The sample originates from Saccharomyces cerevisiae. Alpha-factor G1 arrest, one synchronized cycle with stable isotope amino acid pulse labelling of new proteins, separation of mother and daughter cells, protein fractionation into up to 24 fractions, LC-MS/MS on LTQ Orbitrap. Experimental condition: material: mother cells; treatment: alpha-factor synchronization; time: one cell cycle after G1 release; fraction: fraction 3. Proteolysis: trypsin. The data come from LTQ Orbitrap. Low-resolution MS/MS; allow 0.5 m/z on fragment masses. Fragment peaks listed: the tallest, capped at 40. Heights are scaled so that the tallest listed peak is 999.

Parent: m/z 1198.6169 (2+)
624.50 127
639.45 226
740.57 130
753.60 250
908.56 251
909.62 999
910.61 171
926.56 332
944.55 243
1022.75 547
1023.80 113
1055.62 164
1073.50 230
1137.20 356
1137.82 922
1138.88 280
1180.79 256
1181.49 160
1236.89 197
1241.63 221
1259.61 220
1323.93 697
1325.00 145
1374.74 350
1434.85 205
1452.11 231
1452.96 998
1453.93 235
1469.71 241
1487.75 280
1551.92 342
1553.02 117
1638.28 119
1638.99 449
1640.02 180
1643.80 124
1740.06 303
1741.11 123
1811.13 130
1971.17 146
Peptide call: TPVGAC[Carbamidomethyl]ATSVESVDIGVETILSGK[Label:13C(6)]
Match probability: 99%
Chemical formula: C95[13C]6H172N26O38S
Cleavages seen: 13 of 23
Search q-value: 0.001
Protein match: Fatty acid synthase subunit alpha (FAS2, P19097)
Protein positions: 1300-1323
Taxon: Saccharomyces cerevisiae
Observed mass: 2395.219 Da
Order taken from the database: T1-A5, G16-V17, T19-K24
Ion assignments: 624.50 is y6; 639.45 is b7-H2O; 740.57 is b8-H2O; 753.60 is y7; 909.62 is y9; 910.61 is y9 isotope; 926.56 is b10-H2O; 944.55 is b10; 1022.75 is y10; 1023.80 is y10 isotope; 1055.62 is b11-H2O; 1073.50 is b11; 1137.82 is y11; 1138.88 is y11 isotope; 1236.89 is y12; 1241.63 is b13-H2O; 1259.61 is b13; 1323.93 is y13; 1325.00 is y13 isotope; 1374.74 is b14; 1434.85 is y14-H2O; 1452.96 is y14; 1453.93 is y14 isotope; 1469.71 is b15-H2O; 1487.75 is b15; 1551.92 is y15; 1553.02 is y15 isotope; 1638.99 is y16; 1640.02 is y16 isotope; 1643.80 is b17; 1740.06 is y17; 1741.11 is y17 isotope; 1811.13 is y18; 1971.17 is y19